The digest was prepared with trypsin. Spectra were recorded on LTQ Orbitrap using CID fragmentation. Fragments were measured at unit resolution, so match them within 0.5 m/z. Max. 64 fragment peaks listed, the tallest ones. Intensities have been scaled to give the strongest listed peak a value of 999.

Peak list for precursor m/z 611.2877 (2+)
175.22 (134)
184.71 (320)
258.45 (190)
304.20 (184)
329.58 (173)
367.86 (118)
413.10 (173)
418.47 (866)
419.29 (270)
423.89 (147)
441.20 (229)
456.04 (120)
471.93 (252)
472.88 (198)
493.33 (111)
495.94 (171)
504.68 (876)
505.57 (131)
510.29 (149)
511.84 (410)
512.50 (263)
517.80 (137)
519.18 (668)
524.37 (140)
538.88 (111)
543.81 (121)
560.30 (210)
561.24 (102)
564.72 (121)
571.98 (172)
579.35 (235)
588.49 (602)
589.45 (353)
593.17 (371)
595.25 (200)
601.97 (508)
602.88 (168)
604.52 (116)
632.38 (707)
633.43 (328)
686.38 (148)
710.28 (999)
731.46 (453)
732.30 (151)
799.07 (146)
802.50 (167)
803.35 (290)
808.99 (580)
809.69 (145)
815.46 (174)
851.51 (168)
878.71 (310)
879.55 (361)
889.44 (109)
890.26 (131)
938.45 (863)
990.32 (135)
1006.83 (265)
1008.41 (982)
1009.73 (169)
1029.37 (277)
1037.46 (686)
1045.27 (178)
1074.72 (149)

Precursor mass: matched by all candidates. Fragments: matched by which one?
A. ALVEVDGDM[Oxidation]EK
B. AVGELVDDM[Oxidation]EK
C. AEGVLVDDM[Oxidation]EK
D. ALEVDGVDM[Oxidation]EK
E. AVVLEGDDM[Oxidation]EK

Pick A, ALVEVDGDM[Oxidation]EK.

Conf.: firm, 99%
Fragment annotation:
ion	m/z
b4	413.10
b5	512.50
y9++	519.18
y5	595.25
p-H2O++	601.97
y6	710.28
y8	938.45
y9	1037.46